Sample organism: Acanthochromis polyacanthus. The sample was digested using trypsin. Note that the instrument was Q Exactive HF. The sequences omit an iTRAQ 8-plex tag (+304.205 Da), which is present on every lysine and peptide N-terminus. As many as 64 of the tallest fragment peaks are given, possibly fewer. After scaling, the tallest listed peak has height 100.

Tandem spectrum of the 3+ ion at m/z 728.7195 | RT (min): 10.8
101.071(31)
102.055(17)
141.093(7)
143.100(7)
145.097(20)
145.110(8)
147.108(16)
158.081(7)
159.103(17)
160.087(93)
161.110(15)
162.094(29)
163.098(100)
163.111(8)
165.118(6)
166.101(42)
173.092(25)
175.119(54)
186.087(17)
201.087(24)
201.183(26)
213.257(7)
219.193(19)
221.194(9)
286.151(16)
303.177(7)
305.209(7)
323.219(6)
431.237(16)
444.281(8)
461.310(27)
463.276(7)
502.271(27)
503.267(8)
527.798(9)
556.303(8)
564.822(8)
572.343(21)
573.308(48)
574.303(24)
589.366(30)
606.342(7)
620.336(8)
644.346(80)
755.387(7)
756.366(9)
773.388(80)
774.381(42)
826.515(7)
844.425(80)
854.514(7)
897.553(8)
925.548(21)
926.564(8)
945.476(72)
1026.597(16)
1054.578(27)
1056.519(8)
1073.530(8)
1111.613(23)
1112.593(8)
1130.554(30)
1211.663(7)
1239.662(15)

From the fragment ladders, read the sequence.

For precursor m/z 728.7195 and charge 3+: neutral mass 2183.137 Da.

y series read C-terminus first; origin at water plus a proton (19.018):
y1 175.119: +156.101 = R
y2 303.177: +128.058 = Q
y3 431.237: +128.060 = Q
y4 502.271: +71.034 = A
y5 573.308: +71.037 = A
y6 644.346: +71.038 = A
y7 773.388: +129.042 = E
y8 844.425: +71.037 = A
y9 945.476: +101.051 = T
y10 1073.530: +128.054 = Q
y11 1130.554: +57.024 = G
Beyond the last y ion, up to the whole peptide (MH+): 1053.59 = unidentified residues

b series, N-terminal residue first, counted from a proton (1.007):
b1 461.310: +460.303 = R with the terminal +304.21
b2 589.366: +128.056 = Q
b? 854.514: +265.148 = unidentified residues
b? 925.548: +71.034 = A
b? 1054.578: +129.030 = E
b? 1111.613: +57.035 = G
b? 1239.662: +128.049 = Q

Partial sequence: RQ{265.148}AEGQTAEAAAQQR.

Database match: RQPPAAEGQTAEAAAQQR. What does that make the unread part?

265.148 Da is PPA, whose residues add up to 265.143.
Total: 2183.135 Da calculated, 2183.137 Da from the precursor.

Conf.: 99%
Assigned peaks:
  101.071 Q immonium
  102.055 E immonium
  145.097 internal TA-CO
  173.092 internal TA
  175.119 y1
  186.087 internal GQ
  201.087 internal AE
  286.151 y2-NH3
  303.177 y2
  305.209 cleaved tag
  431.237 y3
  461.310 b1
  463.276 b6^2+
  502.271 y4
  527.798 b7^2+
  556.303 b8^2+
  572.343 b2-NH3
  573.308 y5
  589.366 b2
  620.336 b9^2+
  644.346 y6
  755.387 y7-H2O
  756.366 y7-NH3
  773.388 y7
  826.515 a5
  844.425 y8
  854.514 b5
  897.553 a6
  925.548 b6
  945.476 y9
  1026.597 a7
  1054.578 b7
  1056.519 y10-NH3
  1073.530 y10
  1111.613 b8
  1130.554 y11
  1239.662 b9